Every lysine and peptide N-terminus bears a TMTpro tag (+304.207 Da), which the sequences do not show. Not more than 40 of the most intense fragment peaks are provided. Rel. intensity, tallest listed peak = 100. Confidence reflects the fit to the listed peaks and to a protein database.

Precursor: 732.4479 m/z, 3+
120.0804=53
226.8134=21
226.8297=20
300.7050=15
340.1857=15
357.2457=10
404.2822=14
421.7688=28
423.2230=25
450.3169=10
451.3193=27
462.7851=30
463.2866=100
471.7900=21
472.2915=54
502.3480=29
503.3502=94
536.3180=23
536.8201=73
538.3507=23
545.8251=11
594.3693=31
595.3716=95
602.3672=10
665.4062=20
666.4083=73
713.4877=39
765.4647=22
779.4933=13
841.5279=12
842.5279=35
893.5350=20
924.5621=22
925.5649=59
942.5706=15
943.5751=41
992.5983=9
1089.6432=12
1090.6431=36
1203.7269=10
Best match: VVPLETFIVNLAGSK
Assignment confidence: 0.99
Modifications: only the fixed ones | Elemental formula: C90[13C]14H173N19[15N]4O27 | Precursor mass error: -0.2 ppm | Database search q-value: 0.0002 | Residues whose order the peaks leave open: P3-L4
Peak assignments:
  451.3193 y1+
  538.3507 y2+
  595.3716 y3+
  666.4083 y4+
  779.4933 y5+
  893.5350 y6+
  992.5983 y7+
  404.2822 b1+
  503.3502 b2+
  713.4877 b4+
  842.5279 b5+
  943.5751 b6+
  1090.6431 b7+
  1203.7269 b8+
  925.5649 b6-H2O+
  340.1857 internal PLE
  120.0804 imm(F)

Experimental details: In terms of species, the sample is from Bdellovibrio bacteriovorus HD100. Sample conditions: strain: HD100 and K-12 MG1655; material: cell pellet; genotype: wild type; medium: Ca/HEPES buffer. Enzyme: trypsin. Acquisition instrument: Orbitrap Fusion Lumos.